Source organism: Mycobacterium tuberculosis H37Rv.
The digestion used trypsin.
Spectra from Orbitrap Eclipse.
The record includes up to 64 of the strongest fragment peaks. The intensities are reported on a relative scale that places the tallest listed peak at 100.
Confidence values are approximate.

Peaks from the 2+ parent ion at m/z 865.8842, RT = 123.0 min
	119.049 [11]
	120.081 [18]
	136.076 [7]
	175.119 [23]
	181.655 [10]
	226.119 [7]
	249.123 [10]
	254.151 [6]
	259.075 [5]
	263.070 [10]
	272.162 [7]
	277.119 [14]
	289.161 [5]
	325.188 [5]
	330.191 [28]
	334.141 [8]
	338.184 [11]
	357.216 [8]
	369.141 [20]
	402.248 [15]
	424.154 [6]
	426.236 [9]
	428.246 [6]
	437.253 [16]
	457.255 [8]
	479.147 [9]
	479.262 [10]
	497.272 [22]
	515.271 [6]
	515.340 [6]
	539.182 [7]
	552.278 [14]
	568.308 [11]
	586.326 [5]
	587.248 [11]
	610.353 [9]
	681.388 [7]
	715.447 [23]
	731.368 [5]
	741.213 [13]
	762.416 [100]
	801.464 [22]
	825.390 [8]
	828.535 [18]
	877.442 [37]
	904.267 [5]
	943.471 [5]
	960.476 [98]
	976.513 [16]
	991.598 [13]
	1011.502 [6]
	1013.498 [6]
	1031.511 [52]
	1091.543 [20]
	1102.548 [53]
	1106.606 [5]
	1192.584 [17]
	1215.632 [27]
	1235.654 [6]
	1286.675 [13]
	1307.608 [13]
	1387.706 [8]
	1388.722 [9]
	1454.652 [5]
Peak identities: 120.08 [immonium F] | 136.08 [immonium Y] | 175.12 [y1] | 249.12 [a2] | 277.12 [b2] | 338.18 [y2] | 424.15 [b3] | 437.25 [y3] | 479.15 [int M[+15.9949]DTD] | 539.18 [b4] | 552.28 [y4] | 762.42 [y6] | 877.44 [y7] | 976.51 [y8] | 1091.54 [y9] | 1192.58 [y10] | 1307.61 [y11] | 1454.65 [y12]
Putative IDs:
- FEM[+15.9949]DTDVDPIDVYR: very strong, 99%
Monoisotopic mass: 1729.7505 Da
Neutral mass: 1729.754 Da
Order taken from the database: F1-E2, P9-I10
Probably co-isolated: SALATALAAPANSTSIDR, charge 2, m/z 865.46; its peaks: 272.16 [b3] | 960.48 [y9] | 1031.51 [y10] | 1102.55 [y11] | 1215.63 [y12] | 1286.68 [y13]